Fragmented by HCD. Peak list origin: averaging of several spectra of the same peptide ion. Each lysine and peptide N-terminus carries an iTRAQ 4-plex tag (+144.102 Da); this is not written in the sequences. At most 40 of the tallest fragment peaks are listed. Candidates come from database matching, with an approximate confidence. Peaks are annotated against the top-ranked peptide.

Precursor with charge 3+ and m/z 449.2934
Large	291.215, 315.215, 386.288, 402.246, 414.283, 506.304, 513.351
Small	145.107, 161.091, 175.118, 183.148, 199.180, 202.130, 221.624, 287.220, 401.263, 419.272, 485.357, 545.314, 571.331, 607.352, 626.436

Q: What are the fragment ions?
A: y1 +K 291.22, y2 +Q 419.27, y3 +S 506.30, y4 +T 607.35, b1 +G 202.13, b2 +I 315.22, b3 +V 414.28, b4 +V 513.35, b5 +L 626.44, y2-H2O 401.26, y2-NH3 402.25, a2 287.22, a3 386.29, a4 485.36, cleaved tag 145.11

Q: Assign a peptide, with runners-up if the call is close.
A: GIVVLITSQK
Confidence: very strong, 99%
Other contenders: none found